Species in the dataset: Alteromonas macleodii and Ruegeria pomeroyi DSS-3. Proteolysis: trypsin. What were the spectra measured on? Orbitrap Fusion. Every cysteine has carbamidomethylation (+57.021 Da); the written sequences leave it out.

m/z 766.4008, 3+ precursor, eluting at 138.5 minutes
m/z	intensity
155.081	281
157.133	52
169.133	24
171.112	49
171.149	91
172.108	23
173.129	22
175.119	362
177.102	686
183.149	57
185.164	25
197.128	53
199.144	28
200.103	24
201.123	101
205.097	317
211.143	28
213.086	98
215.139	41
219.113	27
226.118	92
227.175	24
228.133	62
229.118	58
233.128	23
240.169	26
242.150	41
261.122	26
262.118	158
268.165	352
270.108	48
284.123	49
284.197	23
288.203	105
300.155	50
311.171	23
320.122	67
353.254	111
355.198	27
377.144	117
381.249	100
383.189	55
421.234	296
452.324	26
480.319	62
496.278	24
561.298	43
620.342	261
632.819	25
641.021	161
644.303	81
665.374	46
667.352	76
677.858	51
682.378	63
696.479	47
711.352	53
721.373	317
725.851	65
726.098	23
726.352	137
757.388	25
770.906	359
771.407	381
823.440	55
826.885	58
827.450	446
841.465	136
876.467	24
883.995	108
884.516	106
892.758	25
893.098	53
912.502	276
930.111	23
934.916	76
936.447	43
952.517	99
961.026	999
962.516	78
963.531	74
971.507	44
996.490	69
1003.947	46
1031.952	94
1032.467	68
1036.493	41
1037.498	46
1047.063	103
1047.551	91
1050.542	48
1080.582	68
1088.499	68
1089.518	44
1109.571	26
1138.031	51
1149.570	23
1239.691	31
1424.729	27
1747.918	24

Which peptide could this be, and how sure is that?
1) GFGDPGLLVSDLLGDLPARNDR, 0.99

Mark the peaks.
y18^2 = 961.026, a2 = 177.102, y15^2 = 827.450, y14^2 M+1 = 771.407, y1 = 175.119, y14^2 = 770.906, internal PGL = 268.165, y13^2 = 721.373, b2 = 205.097, y7^2 = 421.234, internal PG = 155.081, y17^2 = 912.502, y11^2 = 620.342, b3 = 262.118, y7 = 841.465, b4 = 377.144, y16^2 = 883.995, y20^2 = 1047.063, internal DL-CO = 201.123, internal PGLL = 381.249, y18-NH3^2 = 952.517, internal DP = 213.086, b7 = 644.303, y9-NH3 = 996.490, internal FGD = 320.122, internal PGLLV = 480.319, internal DL = 229.118, internal LP-CO = 183.149, y6-NH3 = 711.352, y12^2 = 677.858, internal GL = 171.112, internal GDP = 270.108, y11 = 1239.691, internal LP = 211.143, y10-NH3 = 1109.571, b8 = 757.388, internal LL = 227.175, internal GLL = 284.197

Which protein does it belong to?
ExoV domain protein (SPO2019, Q5LRV4, Ruegeria pomeroyi), residues 111 to 132.

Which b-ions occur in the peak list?
b2, b3, b4, b7 and b8.